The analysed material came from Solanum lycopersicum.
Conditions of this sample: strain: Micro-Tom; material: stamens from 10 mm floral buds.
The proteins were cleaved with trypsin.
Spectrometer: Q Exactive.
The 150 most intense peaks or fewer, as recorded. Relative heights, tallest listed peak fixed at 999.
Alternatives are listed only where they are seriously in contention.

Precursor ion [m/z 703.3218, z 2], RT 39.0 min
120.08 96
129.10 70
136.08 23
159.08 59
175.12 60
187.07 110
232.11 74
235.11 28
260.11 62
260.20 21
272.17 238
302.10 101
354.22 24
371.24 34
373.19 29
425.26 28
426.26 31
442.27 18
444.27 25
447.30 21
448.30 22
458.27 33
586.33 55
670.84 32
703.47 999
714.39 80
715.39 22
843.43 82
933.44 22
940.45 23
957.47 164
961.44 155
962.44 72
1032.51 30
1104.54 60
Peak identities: imm F at 120.08 | a2 at 159.08 | y1 at 175.12 | b2 at 187.07 | y2 at 272.17 | b3 at 302.10 | y3 at 371.24 | y4 at 458.27 | y5 at 586.33 | y6 at 714.39 | y7 at 843.43 | y8-17 at 940.45 | y8 at 957.47 | y9 at 1104.54
Putative IDs:
1) DADFNEQQSVPR (near certain)
Modifications: none; Molecular formula: C58H88N18O23; Error: +1.5 ppm; Explained intensity: 40%; Bonds covered: 10 of 11; Protein's organism: Solanum lycopersicum; Residues the ladder does not order: D1-A2